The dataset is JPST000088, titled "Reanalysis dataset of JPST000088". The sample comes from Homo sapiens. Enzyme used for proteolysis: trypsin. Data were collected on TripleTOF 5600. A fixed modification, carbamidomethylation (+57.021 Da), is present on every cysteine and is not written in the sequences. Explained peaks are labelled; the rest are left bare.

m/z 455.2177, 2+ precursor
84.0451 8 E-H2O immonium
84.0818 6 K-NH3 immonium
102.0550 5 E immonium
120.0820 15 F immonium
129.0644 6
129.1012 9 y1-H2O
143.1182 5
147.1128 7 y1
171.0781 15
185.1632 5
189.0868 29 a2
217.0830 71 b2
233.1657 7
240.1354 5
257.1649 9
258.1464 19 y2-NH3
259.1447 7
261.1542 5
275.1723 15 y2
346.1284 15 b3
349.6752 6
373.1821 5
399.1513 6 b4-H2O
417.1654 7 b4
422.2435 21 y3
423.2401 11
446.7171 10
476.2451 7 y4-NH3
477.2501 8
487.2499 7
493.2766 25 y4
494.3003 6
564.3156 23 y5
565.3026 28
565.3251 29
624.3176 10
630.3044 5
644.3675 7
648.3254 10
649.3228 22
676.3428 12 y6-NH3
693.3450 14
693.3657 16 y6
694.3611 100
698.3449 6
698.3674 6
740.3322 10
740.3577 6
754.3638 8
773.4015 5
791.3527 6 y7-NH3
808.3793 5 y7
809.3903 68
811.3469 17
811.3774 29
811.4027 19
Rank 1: TDEAAFQK (confidence 99%)
Modified residues: none | Formula: C39H60N10O15 | Calculated mass: 908.4240 Da | Precursor error: -3.4 ppm | Explained intensity: 39% | Backbone bonds with an ion: 7 of 7 | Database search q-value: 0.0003 | From protein: Protein S100-A4 (S100A4, P26447)